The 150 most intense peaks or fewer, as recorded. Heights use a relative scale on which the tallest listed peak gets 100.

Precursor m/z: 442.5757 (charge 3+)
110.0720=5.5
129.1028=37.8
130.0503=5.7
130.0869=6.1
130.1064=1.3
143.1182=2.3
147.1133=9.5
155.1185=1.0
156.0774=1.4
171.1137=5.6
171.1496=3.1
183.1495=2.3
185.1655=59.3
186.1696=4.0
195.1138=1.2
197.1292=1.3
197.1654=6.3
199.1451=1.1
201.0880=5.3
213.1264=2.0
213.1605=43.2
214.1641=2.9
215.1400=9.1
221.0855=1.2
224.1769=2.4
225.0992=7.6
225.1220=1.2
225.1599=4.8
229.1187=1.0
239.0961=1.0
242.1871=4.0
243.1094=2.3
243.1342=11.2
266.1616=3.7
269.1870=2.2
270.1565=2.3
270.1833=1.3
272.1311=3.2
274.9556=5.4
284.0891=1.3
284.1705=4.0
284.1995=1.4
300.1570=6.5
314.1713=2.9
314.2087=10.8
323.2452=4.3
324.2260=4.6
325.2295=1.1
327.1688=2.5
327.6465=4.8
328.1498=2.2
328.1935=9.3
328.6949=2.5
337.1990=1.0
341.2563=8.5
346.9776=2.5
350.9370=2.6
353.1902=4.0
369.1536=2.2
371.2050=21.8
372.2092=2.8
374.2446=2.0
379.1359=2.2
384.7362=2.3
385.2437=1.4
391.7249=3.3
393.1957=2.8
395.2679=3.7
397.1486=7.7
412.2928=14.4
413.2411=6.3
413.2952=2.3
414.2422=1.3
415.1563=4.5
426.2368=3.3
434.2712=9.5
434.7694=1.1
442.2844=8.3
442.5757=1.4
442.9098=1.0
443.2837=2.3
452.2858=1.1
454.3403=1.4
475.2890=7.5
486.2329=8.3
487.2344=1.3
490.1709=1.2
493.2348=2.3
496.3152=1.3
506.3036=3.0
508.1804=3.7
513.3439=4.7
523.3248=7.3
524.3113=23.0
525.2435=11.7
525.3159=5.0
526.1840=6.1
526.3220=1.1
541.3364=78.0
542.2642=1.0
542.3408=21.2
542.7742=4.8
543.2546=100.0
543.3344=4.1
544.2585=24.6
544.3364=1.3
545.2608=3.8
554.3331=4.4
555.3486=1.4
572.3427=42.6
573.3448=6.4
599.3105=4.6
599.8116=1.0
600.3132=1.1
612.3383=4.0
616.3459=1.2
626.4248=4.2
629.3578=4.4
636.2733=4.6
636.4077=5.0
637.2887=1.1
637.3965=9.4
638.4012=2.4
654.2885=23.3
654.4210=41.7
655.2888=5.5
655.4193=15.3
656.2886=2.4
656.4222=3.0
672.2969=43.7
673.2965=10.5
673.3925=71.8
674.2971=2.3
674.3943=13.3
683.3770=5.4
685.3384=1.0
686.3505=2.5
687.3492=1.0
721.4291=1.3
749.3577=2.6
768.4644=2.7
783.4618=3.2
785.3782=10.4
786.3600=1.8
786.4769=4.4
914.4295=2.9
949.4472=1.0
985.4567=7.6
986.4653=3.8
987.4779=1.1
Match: KLVAELEGDSHK
Confidence: 99%
Alternatives: nothing close
Molecular formula: C57H96N16O20; Mass error: +5.0 ppm; Share of listed intensity explained: 72%; Observed mass: 1324.705 Da; Order taken from the database: none
Fragment ions: [(110.0720, "imm(H)"), (129.1028, "y1-H2O"), (130.0869, "y1-NH3"), (130.1064, "y1-H2O 13C"), (143.1182, "internal-VA-CO"), (147.1133, "y1"), (171.1137, "internal-VA"), (185.1655, "internal-LV-CO"), (186.1696, "internal-LV-CO 13C"), (201.0880, "internal-AE"), (213.1605, "internal-LV"), (214.1641, "internal-LV 13C"), (215.1400, "internal-EL-CO"), (224.1769, "b2-H2O"), (225.0992, "internal-SH"), (225.1220, "internal-EL-H2O"), (225.1599, "b2-NH3"), (242.1871, "b2"), (243.1342, "internal-EL"), (266.1616, "y2-H2O"), (272.1311, "y5^2+"), (284.1705, "y2"), (284.1995, "internal-LVA"), (300.1570, "internal-VAE"), (314.1713, "internal-AEL"), (323.2452, "b3-H2O"), (324.2260, "b3-NH3"), (325.2295, "b3-NH3 13C"), (327.6465, "y6-H2O^2+"), (328.1498, "y6-H2O^2+ 13C"), (341.2563, "b3"), (353.1902, "y3-H2O"), (371.2050, "y3"), (372.2092, "y3 13C"), (393.1957, "y7^2+"), (395.2679, "b4-NH3"), (397.1486, "internal-GDSH"), (412.2928, "b4"), (413.2411, "internal-LVAE"), (413.2952, "b4 13C"), (414.2422, "internal-LVAE 13C"), (442.5757, "precursor^3+"), (442.9098, "precursor^3+ 13C"), (486.2329, "y4"), (487.2344, "y4 13C"), (493.2348, "y9^2+"), (513.3439, "a5"), (523.3248, "b5-H2O"), (524.3113, "b5-NH3"), (525.2435, "y5-H2O"), (525.3159, "b5-NH3 13C"), (526.3220, "b5-NH3 13C2"), (541.3364, "b5"), (542.3408, "b5 13C"), (542.7742, "y10^2+"), (543.2546, "y5"), (544.2585, "y5 13C"), (545.2608, "y5 13C2"), (599.3105, "y11^2+"), (599.8116, "y11^2+ 13C"), (600.3132, "y11^2+ 13C2"), (626.4248, "a6"), (636.4077, "b6-H2O"), (637.3965, "b6-NH3"), (638.4012, "b6-NH3 13C"), (654.2885, "y6-H2O"), (654.4210, "b6"), (655.2888, "y6-H2O 13C"), (655.4193, "b6 13C"), (656.2886, "y6-H2O 13C2"), (656.4222, "b6 13C2"), (672.2969, "y6"), (673.2965, "y6 13C"), (674.2971, "y6 13C2"), (783.4618, "b7"), (785.3782, "y7"), (914.4295, "y8"), (985.4567, "y9"), (986.4653, "y9 13C")]

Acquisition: The sample originates from Homo sapiens. The spectra were recorded with HCD fragmentation.